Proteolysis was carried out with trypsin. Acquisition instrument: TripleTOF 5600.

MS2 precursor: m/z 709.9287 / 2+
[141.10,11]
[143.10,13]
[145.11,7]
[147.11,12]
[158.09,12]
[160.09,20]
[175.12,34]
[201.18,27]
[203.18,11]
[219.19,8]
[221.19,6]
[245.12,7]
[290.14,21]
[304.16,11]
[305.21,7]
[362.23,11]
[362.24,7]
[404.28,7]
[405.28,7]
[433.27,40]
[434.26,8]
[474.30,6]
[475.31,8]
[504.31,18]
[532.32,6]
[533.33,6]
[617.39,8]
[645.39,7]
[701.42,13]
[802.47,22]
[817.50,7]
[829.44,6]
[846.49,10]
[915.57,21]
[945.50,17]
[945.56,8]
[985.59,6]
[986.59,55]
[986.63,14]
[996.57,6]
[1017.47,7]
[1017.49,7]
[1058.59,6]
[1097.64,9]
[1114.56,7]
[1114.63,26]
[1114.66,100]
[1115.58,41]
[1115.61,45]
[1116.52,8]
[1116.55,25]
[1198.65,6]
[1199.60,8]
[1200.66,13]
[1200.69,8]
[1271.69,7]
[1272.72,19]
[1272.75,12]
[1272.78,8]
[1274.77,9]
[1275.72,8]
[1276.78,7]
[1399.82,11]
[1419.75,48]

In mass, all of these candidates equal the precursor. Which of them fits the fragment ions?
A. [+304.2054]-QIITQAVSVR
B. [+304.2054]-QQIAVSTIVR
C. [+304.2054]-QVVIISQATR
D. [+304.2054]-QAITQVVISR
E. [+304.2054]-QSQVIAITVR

[+304.2054]-QAITQVVISR, candidate D. Counting the matched b and y ions gives 3 for A, 3 for B, 3 for C, 11 for D and 3 for E.

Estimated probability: 99%
Peak labels: 175.12 -> y1, 474.30 -> y4, 701.42 -> y6, 802.47 -> y7, 915.57 -> y8, 986.59 -> y9, 433.27 -> b1, 504.31 -> b2, 617.39 -> b3, 846.49 -> b5, 945.56 -> b6, 158.09 -> y1-17, 245.12 -> y2-17, 405.28 -> a1, 305.21 -> tag ion